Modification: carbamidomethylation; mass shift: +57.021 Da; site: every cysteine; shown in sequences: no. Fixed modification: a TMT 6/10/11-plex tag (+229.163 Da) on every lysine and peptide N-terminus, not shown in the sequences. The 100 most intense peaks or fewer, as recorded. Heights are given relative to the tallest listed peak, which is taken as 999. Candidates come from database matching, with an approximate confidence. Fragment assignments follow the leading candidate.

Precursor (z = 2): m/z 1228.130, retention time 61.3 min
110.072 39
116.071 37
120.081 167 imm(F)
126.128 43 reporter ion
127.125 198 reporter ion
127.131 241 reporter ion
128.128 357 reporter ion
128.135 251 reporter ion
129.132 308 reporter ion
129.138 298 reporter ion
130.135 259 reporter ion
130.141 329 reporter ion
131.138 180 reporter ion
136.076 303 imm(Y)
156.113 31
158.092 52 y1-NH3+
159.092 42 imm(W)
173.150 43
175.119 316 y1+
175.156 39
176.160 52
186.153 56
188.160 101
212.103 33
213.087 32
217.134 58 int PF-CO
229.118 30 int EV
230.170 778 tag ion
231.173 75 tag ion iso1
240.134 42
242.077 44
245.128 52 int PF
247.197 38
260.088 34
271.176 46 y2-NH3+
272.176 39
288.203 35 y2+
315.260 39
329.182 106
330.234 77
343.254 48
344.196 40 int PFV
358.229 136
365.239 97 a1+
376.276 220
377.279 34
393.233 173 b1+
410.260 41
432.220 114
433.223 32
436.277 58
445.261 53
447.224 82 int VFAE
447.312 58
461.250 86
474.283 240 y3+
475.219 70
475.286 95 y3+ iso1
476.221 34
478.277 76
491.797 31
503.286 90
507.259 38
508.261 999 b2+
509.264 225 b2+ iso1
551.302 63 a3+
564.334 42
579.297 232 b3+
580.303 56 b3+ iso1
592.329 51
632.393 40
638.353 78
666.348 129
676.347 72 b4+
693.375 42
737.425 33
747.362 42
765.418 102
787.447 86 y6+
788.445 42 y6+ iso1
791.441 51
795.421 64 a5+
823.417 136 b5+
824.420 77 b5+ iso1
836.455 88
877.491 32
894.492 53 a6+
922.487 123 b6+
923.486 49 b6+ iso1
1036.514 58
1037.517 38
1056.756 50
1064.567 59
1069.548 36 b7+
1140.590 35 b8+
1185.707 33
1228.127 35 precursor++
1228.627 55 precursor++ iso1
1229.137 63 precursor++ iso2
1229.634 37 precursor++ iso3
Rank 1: YDAPFVFAEVNADVVDWIR [firm]
Modified residues: only the fixed ones
Elemental formula: C113[13C]4H168N25[15N]O32
Calculated monoisotopic mass: 2454.2423 Da
Intensity explained: 71%
Bond coverage: 12 of 18
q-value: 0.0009
Protein: Protein-glutamine gamma-glutamyltransferase 2 (Tgm2, P21981)
Species: Mus musculus
Neutral mass: 2454.245 Da

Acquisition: The specimen is from Mus musculus. Conditions of this sample: strain: C57BL/6 background; material: tibialis anterior muscle; health: mixed: healthy and Duchenne muscular dystrophy models; time: 16 weeks of age; multiplexed genotypes: wild type, mdx, mdx52 (3 mice each); fraction: IEF fraction 07. Peptides were generated by digestion with trypsin. Precursors were fragmented using HCD; instrument: Q Exactive.